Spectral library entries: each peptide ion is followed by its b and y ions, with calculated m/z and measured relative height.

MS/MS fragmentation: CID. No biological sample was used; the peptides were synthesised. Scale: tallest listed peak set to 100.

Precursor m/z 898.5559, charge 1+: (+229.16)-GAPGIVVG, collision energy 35
287.192[6] = b1
358.229[26] = b2
444.282[2] = y5
455.282[2] = b3
512.303[18] = b4
541.334[17] = y6
612.372[4] = y7
625.387[71] = b5
724.456[100] = b6
823.524[94] = b7

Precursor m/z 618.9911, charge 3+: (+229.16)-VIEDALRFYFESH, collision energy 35
243.109[8] = y2
329.239[2] = b1
372.151[1] = y3
442.323[2] = b2
513.811[6] = b7^2+
519.220[3] = y4
571.365[14] = b3
585.291[43] = y9^2+
587.345[8] = b8^2+
642.804[6] = y10^2+
668.877[9] = b9^2+
682.283[2] = y5
686.392[24] = b4
742.411[14] = b10^2+
757.429[6] = b5
763.867[1] = y12^2+
806.932[100] = b11^2+
829.352[2] = y6
850.448[78] = b12^2+

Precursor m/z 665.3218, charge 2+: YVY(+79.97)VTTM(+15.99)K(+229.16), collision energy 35
263.139[10] = b2
363.207[7] = y4^2+
376.276[54] = y1
506.169[87] = b3
523.311[41] = y2
534.256[28] = y6^2+
583.790[6] = y7^2+
605.237[68] = b4
624.359[75] = y3
706.285[26] = b5
725.406[100] = y4
807.332[7] = b6
824.475[78] = y5
954.368[24] = b7
1067.505[43] = y6

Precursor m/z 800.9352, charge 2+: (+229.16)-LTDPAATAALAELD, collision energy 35
376.171[20] = y3
444.302[10] = b2
447.209[30] = y4
559.329[50] = b3
560.293[40] = y5
631.330[20] = y6
656.382[10] = b4
702.367[20] = y7
727.419[40] = b5
899.504[40] = b7
970.541[40] = b8
1041.578[80] = b9
1042.542[60] = y11
1154.662[100] = b10
1225.699[60] = b11

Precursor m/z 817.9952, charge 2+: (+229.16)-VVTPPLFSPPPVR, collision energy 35
329.239[35] = b1
400.227[5] = y7^2+
428.307[36] = b2
468.293[2] = y4
505.295[4] = y9^2+
529.355[45] = b3
553.821[9] = y10^2+
565.346[19] = y5
652.378[8] = y6
799.446[7] = y7
836.544[4] = b6
912.530[2] = y8
983.613[7] = b7
1009.583[11] = y9
1070.645[17] = b8
1106.636[100] = y10
1207.683[36] = y11
1306.752[42] = y12
1460.871[2] = b12

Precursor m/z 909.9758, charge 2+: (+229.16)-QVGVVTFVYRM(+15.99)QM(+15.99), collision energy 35
358.229[50] = b1
613.387[100] = b4
689.906[50] = b10^2+
712.456[100] = b5
813.503[100] = b6
827.453[100] = b12^2+
1059.640[50] = b8

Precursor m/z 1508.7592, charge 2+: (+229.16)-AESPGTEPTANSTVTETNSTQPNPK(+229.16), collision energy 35
430.250[6] = b2
473.328[45] = y2
517.282[15] = b3
587.371[4] = y3
614.335[1] = b4
671.356[6] = b5
684.424[100] = y4
772.404[15] = b6
812.483[6] = y5
901.446[73] = b7
913.530[10] = y6
998.499[2] = b8
1000.562[17] = y7
1058.540[3] = y18^2+
1099.547[10] = b9
1114.605[14] = y8
1170.584[16] = b10
1215.653[31] = y9
1250.622[19] = y22^2+
1284.627[22] = b11
1294.138[4] = y23^2+
1344.696[15] = y10
1371.659[9] = b12
1445.743[46] = y11
1472.707[10] = b13
1544.812[13] = y12
1571.775[26] = b14
1645.859[11] = y13
1672.823[9] = b15
1732.891[14] = y14
1801.865[20] = b16
1846.934[14] = y15
1902.913[8] = b17
1917.972[7] = y16

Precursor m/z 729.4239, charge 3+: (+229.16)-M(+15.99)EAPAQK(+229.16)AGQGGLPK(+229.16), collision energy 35
473.328[75] = y2
679.879[50] = b9^2+
805.493[100] = y12^2+
841.012[75] = y13^2+
857.472[50] = b13^2+
905.533[25] = y14^2+

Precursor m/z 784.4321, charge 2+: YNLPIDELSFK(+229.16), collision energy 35
278.114[26] = b2
376.276[32] = y1
391.198[14] = b3
426.755[1] = y5^2+
488.250[14] = b4
523.344[42] = y2
540.811[3] = y7^2+
589.337[97] = y8^2+
601.334[6] = b5
610.376[75] = y3
645.879[81] = y9^2+
702.900[3] = y10^2+
716.361[8] = b6
723.460[39] = y4
845.404[10] = b7
852.503[23] = y5
958.488[18] = b8
967.530[35] = y6
1045.520[9] = b9
1080.614[15] = y7
1177.667[100] = y8
1192.589[7] = b10
1290.751[5] = y9

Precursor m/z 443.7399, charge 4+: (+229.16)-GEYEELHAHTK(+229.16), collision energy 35
239.165[9] = y2^2+
274.831[4] = y5^3+
287.192[3] = b1
307.695[4] = y3^2+
312.526[20] = y6^3+
343.213[38] = y4^2+
355.540[8] = y7^3+
376.276[17] = y1
398.554[4] = y8^3+
411.743[52] = y5^2+
416.234[65] = b2
432.545[28] = b9^3+
452.909[6] = y9^3+
466.228[22] = b10^3+
468.285[33] = y6^2+
477.323[16] = y2
532.806[100] = y7^2+
544.267[11] = b7^2+
579.298[87] = b3
597.327[31] = y8^2+
614.382[8] = y3
648.315[18] = b9^2+
678.859[1] = y9^2+
685.419[4] = y4
708.340[34] = b4
837.383[25] = b5
950.467[4] = b6

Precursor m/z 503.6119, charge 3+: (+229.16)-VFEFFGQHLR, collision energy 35
175.119[6] = y1
213.135[6] = y3^2+
288.203[25] = y2
305.675[25] = y5^2+
329.239[4] = b1
379.209[53] = y6^2+
425.262[37] = y3
452.743[63] = y7^2+
476.307[88] = b2
517.264[2] = y8^2+
553.320[20] = y4
590.799[2] = y9^2+
605.350[76] = b3
610.342[88] = y5
611.316[69] = b8^2+
667.858[16] = b9^2+
752.418[100] = b4
757.410[27] = y6
899.486[14] = b5
956.508[4] = b6
1084.567[4] = b7

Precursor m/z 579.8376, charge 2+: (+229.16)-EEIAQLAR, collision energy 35
175.119[16] = y1
246.156[2] = y2
359.240[27] = y3
487.299[7] = y4
488.255[47] = b2
558.336[22] = y5
601.339[26] = b3
671.420[40] = y6
672.377[40] = b4
800.435[100] = b5
913.519[32] = b6
984.556[41] = b7